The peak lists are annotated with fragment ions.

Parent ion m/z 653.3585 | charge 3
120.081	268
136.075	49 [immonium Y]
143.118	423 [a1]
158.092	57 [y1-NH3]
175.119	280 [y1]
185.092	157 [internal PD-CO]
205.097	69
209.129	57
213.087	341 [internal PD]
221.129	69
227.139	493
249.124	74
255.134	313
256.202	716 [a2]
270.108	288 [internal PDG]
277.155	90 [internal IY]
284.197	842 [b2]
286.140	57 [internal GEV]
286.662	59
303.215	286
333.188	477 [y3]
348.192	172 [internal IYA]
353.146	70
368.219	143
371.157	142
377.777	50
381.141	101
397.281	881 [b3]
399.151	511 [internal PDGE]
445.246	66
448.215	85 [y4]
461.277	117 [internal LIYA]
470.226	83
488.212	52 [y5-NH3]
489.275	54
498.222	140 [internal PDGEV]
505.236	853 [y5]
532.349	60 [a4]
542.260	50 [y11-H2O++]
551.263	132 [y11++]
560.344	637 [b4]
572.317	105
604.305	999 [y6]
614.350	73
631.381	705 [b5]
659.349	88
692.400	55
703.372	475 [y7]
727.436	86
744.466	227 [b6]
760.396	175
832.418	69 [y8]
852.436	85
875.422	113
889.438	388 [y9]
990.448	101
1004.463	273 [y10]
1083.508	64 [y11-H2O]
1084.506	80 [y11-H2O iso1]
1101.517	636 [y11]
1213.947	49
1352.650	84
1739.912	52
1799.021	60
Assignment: [Carbamidomethyl]-LLIYAILPDGEVVGDSAR
Match probability: 70%
Alternative assignments: something else, probability 30%
Precursor neutral mass: 1957.054 Da

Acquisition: organism=Homo sapiens. Experimental condition: strain: TC-71; material: extracellular vesicles from cell culture medium; health: Ewing sarcoma; medium: IMDM with 10% vesicle-depleted fetal bovine serum; time: 24 h conditioning; extract: RIPA lysate, tryptic digest. The proteins underwent trypsin digestion. Spectrometer: Q Exactive.